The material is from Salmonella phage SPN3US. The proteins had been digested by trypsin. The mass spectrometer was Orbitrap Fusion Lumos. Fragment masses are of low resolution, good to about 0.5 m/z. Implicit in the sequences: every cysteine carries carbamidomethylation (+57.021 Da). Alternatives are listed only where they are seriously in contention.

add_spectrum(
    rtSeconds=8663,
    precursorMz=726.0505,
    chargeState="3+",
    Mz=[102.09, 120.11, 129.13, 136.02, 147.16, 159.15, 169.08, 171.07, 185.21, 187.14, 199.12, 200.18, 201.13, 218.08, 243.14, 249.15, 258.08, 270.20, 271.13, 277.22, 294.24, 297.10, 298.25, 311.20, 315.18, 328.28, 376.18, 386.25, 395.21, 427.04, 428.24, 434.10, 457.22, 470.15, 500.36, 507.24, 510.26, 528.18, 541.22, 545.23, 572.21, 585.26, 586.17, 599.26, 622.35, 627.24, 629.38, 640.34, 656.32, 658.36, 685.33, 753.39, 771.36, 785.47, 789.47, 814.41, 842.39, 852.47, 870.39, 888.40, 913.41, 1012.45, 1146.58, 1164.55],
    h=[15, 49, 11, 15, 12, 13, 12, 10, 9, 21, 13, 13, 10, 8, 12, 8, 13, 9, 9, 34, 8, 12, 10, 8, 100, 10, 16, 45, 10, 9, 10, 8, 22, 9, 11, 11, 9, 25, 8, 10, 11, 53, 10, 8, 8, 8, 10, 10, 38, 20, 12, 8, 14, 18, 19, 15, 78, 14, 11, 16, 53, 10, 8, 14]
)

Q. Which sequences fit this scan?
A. VSTGSLIMVFEVAGEAGAAAPAK, 99%

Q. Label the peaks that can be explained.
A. y1 (147.16), y2 (218.08), y3 (315.18), y4 (386.25), y5 (457.22), y6 (528.18), y7 (585.26), y8 (656.32), y9 (785.47), y10 (842.39), y11 (913.41), y12 (1012.45), y12++ (507.24), b2 (187.14), b6 (545.23), b7 (658.36), b8 (789.47), b9 (888.40), b11 (1164.55), y3-H2O (297.10), y6-H2O (510.26), b2-H2O (169.08), b7-H2O (640.34), b8-H2O (771.36), b9-H2O (870.39), b11-H2O (1146.58), a2 (159.15), imm. F (120.11), y7 M+1 (586.17)

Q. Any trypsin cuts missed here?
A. Missed cleavages: none.

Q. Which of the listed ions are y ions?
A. y1, y2, y3, y4, y5, y6, y7, y8, y9, y10, y11 and y12.

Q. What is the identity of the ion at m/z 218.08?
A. Assignment for m/z 218.08: y2, i.e. the last 2 residues (AK), charge 1+.